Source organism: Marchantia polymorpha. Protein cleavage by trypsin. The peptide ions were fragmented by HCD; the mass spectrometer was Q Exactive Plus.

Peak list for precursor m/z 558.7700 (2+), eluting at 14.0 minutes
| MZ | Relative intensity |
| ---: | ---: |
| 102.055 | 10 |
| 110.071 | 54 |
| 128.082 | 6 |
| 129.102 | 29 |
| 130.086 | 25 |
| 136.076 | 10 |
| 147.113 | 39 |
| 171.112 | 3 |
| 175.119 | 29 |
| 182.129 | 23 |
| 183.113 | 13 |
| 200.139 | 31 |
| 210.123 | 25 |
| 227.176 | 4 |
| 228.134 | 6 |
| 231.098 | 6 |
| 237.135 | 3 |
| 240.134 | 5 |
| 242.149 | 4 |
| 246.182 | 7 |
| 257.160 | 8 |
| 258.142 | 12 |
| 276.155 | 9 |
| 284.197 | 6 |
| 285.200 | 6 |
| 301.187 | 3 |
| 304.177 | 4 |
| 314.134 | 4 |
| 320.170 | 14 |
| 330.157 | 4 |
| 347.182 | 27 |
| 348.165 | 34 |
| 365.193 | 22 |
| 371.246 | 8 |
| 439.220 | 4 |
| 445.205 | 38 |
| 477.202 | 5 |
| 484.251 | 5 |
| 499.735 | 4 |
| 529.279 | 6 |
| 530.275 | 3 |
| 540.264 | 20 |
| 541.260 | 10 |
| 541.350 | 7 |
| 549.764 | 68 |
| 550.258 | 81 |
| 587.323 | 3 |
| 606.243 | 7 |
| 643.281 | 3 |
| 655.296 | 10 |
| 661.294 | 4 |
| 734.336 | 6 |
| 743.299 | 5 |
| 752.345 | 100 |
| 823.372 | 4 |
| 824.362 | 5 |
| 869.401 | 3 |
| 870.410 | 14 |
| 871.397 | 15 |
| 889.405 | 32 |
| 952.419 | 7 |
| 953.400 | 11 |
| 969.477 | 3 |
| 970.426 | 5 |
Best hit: QVHPDTYEK - 99%
PTMs: none
Monoisotopic mass: 1115.5247 Da
Mass error: +0.6 ppm
Matched intensity: 78%
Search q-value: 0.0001
Source protein: Uncharacterized protein (AXG93_537s1040, A0A176WE81)
Organism: Marchantia polymorpha
Order taken from the database: Q1-V2
Fragment assignments: 147.113 y1; 276.155 y2; 439.220 y3; 540.264 y4; 655.296 y5; 752.345 y6; 889.405 y7; 445.205 y7^2+; 228.134 b2; 365.193 b3; 970.426 b8; 129.102 y1-H2O; 130.086 y1-NH3; 258.142 y2-H2O; 734.336 y6-H2O; 871.397 y7-H2O; 210.123 b2-H2O; 347.182 b3-H2O; 348.165 b3-NH3; 661.294 b6-NH3; 823.372 b7-H2O; 824.362 b7-NH3; 952.419 b8-H2O; 953.400 b8-NH3; 477.202 b8-NH3^2+; 200.139 a2; 549.764 precursor-H2O^2+; 550.258 precursor-NH3^2+; 237.135 internal VH; 314.134 internal PDT; 606.243 internal PDTYE; 102.055 imm(E); 110.071 imm(H); 136.076 imm(Y)